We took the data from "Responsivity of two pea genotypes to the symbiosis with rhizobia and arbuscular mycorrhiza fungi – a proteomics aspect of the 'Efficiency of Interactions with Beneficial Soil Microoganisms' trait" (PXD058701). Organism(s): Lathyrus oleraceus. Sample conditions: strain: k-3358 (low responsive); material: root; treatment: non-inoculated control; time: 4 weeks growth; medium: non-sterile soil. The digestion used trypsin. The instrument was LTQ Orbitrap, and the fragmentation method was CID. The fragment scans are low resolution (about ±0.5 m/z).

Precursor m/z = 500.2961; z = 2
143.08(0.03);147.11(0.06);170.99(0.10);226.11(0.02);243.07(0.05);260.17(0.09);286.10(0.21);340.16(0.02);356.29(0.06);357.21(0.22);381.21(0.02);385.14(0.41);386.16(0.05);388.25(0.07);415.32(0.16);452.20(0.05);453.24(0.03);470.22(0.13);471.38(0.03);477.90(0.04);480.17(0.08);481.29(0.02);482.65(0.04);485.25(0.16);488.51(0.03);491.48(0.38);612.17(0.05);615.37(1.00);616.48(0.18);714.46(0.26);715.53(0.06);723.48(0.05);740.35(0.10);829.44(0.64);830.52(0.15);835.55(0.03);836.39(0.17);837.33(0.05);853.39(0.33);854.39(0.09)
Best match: GLDVINQIK
P(correct): 99%
Other possibilities: nothing close
Molecular formula: C44H78N12O14; Precursor error: +1.6 ppm; Bond coverage: 6 of 8
Marked peaks:
  143.08 a2
  147.11 y1
  170.99 b2
  260.17 y2
  286.10 b3
  357.21 a4
  385.14 b4
  386.16 b4 isotope
  388.25 y3
  415.32 y7(2+)
  470.22 a5
  480.17 b5-H2O
  481.29 b5-H2O isotope
  485.25 y4-NH3
  491.48 prec-H2O(2+)
  612.17 b6
  615.37 y5
  616.48 y5 isotope
  714.46 y6
  715.53 y6 isotope
  723.48 b7-NH3
  740.35 b7
  829.44 y7
  830.52 y7 isotope
  835.55 b8-H2O
  836.39 b8-NH3
  837.33 b8-NH3 isotope
  853.39 b8
  854.39 b8 isotope